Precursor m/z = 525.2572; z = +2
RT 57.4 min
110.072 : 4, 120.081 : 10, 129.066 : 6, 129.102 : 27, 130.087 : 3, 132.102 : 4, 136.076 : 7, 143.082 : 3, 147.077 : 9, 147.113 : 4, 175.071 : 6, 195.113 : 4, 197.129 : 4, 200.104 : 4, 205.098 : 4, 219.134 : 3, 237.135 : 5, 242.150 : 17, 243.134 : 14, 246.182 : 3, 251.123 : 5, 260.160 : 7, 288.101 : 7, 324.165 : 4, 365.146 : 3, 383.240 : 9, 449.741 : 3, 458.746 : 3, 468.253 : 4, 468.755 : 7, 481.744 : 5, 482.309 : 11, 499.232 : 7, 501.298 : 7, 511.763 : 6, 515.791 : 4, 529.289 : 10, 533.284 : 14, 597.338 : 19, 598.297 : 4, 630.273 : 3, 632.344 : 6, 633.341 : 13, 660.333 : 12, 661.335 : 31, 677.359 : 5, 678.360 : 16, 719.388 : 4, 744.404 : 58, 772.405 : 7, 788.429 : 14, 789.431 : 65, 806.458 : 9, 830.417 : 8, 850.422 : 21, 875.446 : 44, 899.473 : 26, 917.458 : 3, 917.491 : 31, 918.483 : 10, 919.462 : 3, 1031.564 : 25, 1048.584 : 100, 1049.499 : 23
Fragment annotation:
  147.113 y1+
  246.182 y2+
  383.240 y3+
  482.309 y4+
  597.338 y5+
  744.404 y6+
  875.446 y7+
  481.744 y8++
  175.071 b2+
  129.102 y1-H2O+
  130.087 y1-NH3+
  288.101 b3-H2O+
  147.077 a2+
  499.232 int. FDVH
  110.072 immonium H
  120.081 immonium F
Shortlist:
1) SSMFDVHVK [very high, 99%]
Elemental formula: C46H72N12O14S | Bond coverage: 8 of 8 | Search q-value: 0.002 | From protein: Glycogen phosphorylase, brain form (PYGB, P11216) | Position in protein: 561-569

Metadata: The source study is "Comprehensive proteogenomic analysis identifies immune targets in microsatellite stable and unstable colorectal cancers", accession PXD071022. Sample organism: Homo sapiens. Sample conditions: material: primary tumor tissue (colon); clinical group: colorectal adenocarcinoma; extract: HLA class I peptides (W6/32 immunoprecipitation). Digestion protocol: none (no protease). Acquired on Orbitrap Ascend.